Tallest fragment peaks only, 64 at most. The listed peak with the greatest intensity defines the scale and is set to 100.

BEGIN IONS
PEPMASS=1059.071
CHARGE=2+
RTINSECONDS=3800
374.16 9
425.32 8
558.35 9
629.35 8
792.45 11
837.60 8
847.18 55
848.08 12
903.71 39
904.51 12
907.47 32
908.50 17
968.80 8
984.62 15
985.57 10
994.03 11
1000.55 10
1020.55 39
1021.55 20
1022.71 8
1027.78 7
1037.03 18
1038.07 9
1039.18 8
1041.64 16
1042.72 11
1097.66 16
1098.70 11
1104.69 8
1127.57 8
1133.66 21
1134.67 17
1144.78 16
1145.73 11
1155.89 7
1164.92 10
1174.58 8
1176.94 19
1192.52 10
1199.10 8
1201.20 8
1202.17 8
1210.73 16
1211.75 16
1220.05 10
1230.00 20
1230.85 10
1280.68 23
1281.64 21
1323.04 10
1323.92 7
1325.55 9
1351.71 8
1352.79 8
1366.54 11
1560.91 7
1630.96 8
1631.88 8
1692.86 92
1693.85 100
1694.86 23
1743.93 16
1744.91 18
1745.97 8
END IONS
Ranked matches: {"VIVLPEDAFLLDYAAIAFH": "99%"}
Calculated monoisotopic mass: 2116.1245 Da
From protein: Uncharacterized protein (CHLRE_10g421300v5, A0A2K3D970)
Observed mass: 2116.127 Da
Peptide ends: one end was not made by the enzyme
Ions assigned:
374.16 → y3
558.35 → y5
629.35 → y6
792.45 → y7
907.47 → y8
1020.55 → y9
1133.66 → y10
1280.68 → y11
1351.71 → y12
1692.86 → y15
847.18 → y15^2
903.71 → y16^2
425.32 → b4
837.60 → b8
984.62 → b9
1097.66 → b10
1210.73 → b11
1630.96 → b15
1743.93 → b16
1000.55 → y18-18^2
908.50 → y8 13C
985.57 → b9 13C
1021.55 → y9 13C
1098.70 → b10 13C
1134.67 → y10 13C
1211.75 → b11 13C
1281.64 → y11 13C
1631.88 → b15 13C
1693.85 → y15 13C
1744.91 → b16 13C

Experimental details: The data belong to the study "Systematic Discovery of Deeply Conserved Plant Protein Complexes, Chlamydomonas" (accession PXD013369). Organism(s): Chlamydomonas reinhardtii. Conditions of this sample: run type: fraction series; material: whole cells; fraction: 50. Proteins were proteolysed with trypsin. Fragmentation was done with CID. Fragment masses are of low resolution, good to about 0.5 m/z.